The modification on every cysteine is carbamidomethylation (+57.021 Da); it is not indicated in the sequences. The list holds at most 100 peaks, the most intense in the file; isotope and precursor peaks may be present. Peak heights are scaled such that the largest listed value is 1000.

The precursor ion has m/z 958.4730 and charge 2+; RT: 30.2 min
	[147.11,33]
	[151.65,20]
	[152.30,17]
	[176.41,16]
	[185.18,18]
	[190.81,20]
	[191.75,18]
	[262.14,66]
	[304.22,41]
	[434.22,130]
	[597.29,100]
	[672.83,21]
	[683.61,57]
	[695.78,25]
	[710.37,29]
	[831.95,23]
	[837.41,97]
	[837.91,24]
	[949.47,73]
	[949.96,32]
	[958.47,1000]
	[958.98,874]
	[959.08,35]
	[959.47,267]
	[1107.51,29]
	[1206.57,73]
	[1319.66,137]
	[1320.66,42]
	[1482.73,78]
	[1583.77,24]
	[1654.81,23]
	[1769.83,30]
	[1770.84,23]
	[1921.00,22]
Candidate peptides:
* LESSGGREQYVIYTADK [secure]
Mods: none | Chemical formula: C83H130N22O30 | Calculated mass: 1914.9323 Da | Mass error: -0.5 ppm | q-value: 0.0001 | Protein match: DNA-directed RNA polymerase subunit beta' (rpoC2, P73334) | Position in protein: 540-556 | Residues the ladder does not order: L1-E2, S3-Y10
What each peak is: [(147.11, "y1"), (262.14, "y2"), (434.22, "y4"), (597.29, "y5"), (710.37, "y6"), (837.41, "y15++"), (1107.51, "b10"), (1206.57, "b11"), (1319.66, "b12"), (1482.73, "b13"), (1583.77, "b14"), (1654.81, "b15"), (1769.83, "b16"), (949.47, "precursor-H2O++"), (949.96, "precursor-NH3++"), (958.47, "precursor++"), (837.91, "y15++ M+1"), (958.98, "precursor++ M+1"), (959.47, "precursor++ M+2"), (1320.66, "b12 M+1"), (1770.84, "b16 M+1")]

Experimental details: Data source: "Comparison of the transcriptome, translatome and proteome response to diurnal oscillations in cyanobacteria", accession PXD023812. The biological source of the sample is Synechocystis sp. PCC 6803 substr. GT-I. The enzyme used for digestion was trypsin. The spectra come from Q Exactive HF, and fragmentation was by HCD.